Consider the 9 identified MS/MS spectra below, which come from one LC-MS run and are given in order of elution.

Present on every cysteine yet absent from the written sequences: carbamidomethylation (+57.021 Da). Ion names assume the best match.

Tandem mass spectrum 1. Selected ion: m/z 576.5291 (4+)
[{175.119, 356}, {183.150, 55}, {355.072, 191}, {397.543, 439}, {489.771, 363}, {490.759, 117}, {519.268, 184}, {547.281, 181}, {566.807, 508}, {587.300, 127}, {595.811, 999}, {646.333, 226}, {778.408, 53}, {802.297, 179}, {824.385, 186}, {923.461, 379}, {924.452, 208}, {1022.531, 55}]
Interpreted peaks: 175.119 -> y1, 489.771 -> y8++, 547.281 -> y9++, 595.811 -> y10++, 397.543 -> y10+++, 646.333 -> y11++, 802.297 -> b7, 587.300 -> y10-NH3++
Leading candidate: MTESHDTPITPDGEARPHRR - 0.90
Bonds covered: 6 of 19
Neutral mass: 2302.087 Da

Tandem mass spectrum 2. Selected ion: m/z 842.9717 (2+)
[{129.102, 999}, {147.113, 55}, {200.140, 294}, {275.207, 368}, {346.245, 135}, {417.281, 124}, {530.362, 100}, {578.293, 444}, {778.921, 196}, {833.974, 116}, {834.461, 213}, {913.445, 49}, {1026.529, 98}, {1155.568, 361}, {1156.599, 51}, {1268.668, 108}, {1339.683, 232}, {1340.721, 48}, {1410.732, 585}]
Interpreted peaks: 147.113 -> y1, 275.207 -> y2, 346.245 -> y3, 417.281 -> y4, 530.362 -> y5, 913.445 -> b10, 1026.529 -> b11, 1155.568 -> b12, 578.293 -> b12++, 1268.668 -> b13, 1339.683 -> b14, 1410.732 -> b15, 129.102 -> y1-H2O, 833.974 -> parent-H2O++, 834.461 -> parent-NH3++, 200.140 -> internal AK
Leading candidate: TGRNPSTGAAIEIAAKK - 0.90
Bonds covered: 7 of 16
Neutral mass: 1683.929 Da

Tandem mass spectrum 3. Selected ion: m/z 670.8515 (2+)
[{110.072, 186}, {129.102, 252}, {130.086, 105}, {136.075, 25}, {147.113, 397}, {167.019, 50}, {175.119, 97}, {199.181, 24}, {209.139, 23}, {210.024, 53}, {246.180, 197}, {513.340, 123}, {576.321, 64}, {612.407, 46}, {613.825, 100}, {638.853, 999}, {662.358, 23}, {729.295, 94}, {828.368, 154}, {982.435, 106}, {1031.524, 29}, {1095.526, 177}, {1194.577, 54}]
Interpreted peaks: 147.113 -> y1, 246.180 -> y2, 513.340 -> y5, 612.407 -> y6, 729.295 -> b7, 828.368 -> b8, 982.435 -> b10, 1095.526 -> b11, 1194.577 -> b12, 129.102 -> y1-H2O, 130.086 -> y1-NH3, 1031.524 -> b11-CH4SO, 638.853 -> parent-CH4SO++
Leading candidate: (-17.03)-QAAM(+15.99)RGDVPGLVK - 0.90
Bonds covered: 5 of 12
Neutral mass: 1339.688 Da

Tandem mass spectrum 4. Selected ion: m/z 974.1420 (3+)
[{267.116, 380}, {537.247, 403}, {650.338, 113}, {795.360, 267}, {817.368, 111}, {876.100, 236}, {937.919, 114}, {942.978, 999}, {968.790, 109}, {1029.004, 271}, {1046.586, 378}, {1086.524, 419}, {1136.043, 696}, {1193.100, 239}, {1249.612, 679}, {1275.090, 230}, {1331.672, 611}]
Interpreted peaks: 1046.586 -> y9, 942.978 -> y16++, 1029.004 -> y18++, 1086.524 -> y19++, 1136.043 -> y20++, 1249.612 -> y22++, 537.247 -> b4, 650.338 -> b5, 795.360 -> b13++, 937.919 -> b16++, 267.116 -> a2
Leading candidate: MYKNIVDGDHRMEPGMPESFNVLIK - 0.90
Bonds covered: 8 of 24
Neutral mass: 2919.404 Da

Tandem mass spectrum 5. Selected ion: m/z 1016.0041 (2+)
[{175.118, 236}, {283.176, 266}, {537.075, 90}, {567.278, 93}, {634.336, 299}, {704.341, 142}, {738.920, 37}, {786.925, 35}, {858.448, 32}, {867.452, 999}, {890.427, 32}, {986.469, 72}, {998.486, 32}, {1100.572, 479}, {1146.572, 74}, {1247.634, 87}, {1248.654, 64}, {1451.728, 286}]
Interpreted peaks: 567.278 -> y4, 704.341 -> y5, 890.427 -> y7, 1100.572 -> y9, 1247.634 -> y10, 1451.728 -> y12, 867.452 -> y15++, 858.448 -> y15-H2O++, 283.176 -> internal PGK, 634.336 -> internal PGKGFF
Leading candidate: (-17.03)-QADPGKGFFPLSVHYQEK - 0.90
Bonds covered: 7 of 17
Neutral mass: 2029.994 Da

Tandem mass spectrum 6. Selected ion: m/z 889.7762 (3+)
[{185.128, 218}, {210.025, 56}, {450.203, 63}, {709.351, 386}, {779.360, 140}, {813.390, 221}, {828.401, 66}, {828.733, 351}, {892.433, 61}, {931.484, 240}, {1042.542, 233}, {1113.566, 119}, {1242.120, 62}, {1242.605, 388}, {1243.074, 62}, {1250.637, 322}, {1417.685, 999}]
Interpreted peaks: 450.203 -> y4, 779.360 -> y7, 892.433 -> y8, 1417.685 -> y13, 709.351 -> y13++, 813.390 -> y15++, 1242.120 -> y23++, 828.401 -> y23+++, 185.128 -> b2, 1042.542 -> b10, 1113.566 -> b11, 1250.637 -> b12
Leading candidate: AIATEEKLADAHPAEDLLSLEGMDK - 0.90
Bonds covered: 7 of 24
Neutral mass: 2666.307 Da

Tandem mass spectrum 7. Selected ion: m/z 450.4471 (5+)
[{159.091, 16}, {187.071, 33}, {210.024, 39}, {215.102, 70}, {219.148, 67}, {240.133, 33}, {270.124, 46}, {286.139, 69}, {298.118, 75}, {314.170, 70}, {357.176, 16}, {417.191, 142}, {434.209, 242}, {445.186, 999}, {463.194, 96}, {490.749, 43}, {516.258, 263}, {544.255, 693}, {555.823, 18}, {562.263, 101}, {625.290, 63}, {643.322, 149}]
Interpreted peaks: 555.823 -> y9++, 417.191 -> b3, 625.290 -> b5, 434.209 -> b7++, 490.749 -> b8++, 159.091 -> W immonium
Leading candidate: ERMAHIELASPVAHIWFLK - 0.90
Bonds covered: 5 of 18
Neutral mass: 2247.199 Da

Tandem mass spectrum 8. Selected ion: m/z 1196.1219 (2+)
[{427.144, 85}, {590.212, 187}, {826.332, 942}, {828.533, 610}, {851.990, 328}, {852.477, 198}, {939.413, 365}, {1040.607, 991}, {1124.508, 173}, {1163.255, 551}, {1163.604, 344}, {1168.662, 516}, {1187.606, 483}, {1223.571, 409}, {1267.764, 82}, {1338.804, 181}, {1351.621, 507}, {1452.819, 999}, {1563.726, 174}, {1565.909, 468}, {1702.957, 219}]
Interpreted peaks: 828.533 -> y8, 1040.607 -> y10, 1168.662 -> y11, 1452.819 -> y14, 1565.909 -> y15, 1702.957 -> y16, 851.990 -> y16++, 427.144 -> b4, 590.212 -> b5, 826.332 -> b7, 939.413 -> b8, 1124.508 -> b10, 1223.571 -> b11, 1351.621 -> b12, 1563.726 -> b14, 1187.606 -> parent-NH3++
Leading candidate: (-17.03)-QGEEYVHINAVQPDGLLLGVTR - 0.90
Bonds covered: 9 of 21
Neutral mass: 2390.229 Da

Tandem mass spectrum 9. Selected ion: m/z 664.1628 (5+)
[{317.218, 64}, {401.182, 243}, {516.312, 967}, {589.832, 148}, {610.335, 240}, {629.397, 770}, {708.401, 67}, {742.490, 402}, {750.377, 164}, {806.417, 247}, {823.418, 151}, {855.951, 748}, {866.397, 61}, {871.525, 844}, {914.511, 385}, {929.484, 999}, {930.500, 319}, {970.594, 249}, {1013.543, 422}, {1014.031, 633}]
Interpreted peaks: 317.218 -> y3, 516.312 -> y5, 629.397 -> y6, 742.490 -> y7, 871.525 -> y8, 970.594 -> y9, 806.417 -> b16++, 855.951 -> b17++, 929.484 -> b18++, 1013.543 -> b20++
Leading candidate: IVDAIKADGKDPSGPFVFPAYSAVELIAQGIK - 0.90
Bonds covered: 10 of 31
Neutral mass: 3315.778 Da

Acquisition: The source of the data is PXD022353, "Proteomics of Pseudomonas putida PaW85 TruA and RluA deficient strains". Taxonomy: Pseudomonas putida KT2440. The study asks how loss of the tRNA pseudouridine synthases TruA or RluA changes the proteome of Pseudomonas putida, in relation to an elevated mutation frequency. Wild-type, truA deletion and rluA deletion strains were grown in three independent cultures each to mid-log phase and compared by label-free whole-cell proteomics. The sample: strain: PaW85 (KT2440 isogenic); material: whole cells; genotype: rluA deletion; medium: M9 glucose + casamino acids; time: mid-log phase. The protease used was trypsin. MS used: LTQ Orbitrap XL.